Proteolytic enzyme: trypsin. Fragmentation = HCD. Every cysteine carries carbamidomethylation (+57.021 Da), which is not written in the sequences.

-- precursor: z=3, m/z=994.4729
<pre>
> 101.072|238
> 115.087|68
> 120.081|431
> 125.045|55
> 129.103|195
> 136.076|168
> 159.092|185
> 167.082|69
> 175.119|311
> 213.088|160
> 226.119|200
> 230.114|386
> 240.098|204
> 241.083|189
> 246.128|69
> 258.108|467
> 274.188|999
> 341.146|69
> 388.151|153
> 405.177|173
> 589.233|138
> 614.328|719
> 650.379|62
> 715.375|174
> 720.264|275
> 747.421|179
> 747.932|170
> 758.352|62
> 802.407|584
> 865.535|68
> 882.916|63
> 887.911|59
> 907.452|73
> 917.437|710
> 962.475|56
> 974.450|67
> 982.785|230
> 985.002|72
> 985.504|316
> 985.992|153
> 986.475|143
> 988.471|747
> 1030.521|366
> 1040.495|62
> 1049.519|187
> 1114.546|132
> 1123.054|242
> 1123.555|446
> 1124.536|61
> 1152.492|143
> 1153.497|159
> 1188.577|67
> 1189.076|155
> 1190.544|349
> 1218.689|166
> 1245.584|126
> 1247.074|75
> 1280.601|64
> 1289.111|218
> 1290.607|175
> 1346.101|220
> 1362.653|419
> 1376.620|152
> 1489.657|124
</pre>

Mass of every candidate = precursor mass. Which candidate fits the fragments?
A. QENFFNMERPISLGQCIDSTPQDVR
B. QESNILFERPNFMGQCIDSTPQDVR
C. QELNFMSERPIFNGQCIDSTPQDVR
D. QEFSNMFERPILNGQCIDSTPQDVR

The peptide is QEFSNMFERPILNGQCIDSTPQDVR (D).

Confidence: confident
Annotation: 175.12 y(1) | 274.19 y(2) | 614.33 y(5) | 715.38 y(6) | 802.41 y(7) | 917.44 y(8) | 1030.52 y(9) | 1190.54 y(10) | 1489.66 y(13) | 985.00 y(17)++ | 1049.52 y(18)++ | 1123.05 y(19)++ | 1188.58 y(20)++ | 1245.58 y(21)++ | 1289.11 y(22)++ | 1362.65 y(23)++ | 258.11 b(2) | 405.18 b(3) | 1114.55 y(19)-NH3++ | 1280.60 y(22)-NH3++ | 240.10 b(2)-H2O | 241.08 b(2)-NH3 | 388.15 b(3)-NH3 | 589.23 b(5)-NH3 | 720.26 b(6)-NH3 | 1152.49 b(9)-NH3 | 887.91 b(15)-NH3++ | 1346.10 b(23)-NH3++ | 101.07 a(1) | 230.11 a(2) | 988.47 precursor-H2O+++ | 226.12 internal PQ | 341.15 internal PQD | 120.08 F immonium | 1123.56 y(19)++ isotope | 1153.50 b(9)-NH3 isotope | 1189.08 y(20)++ isotope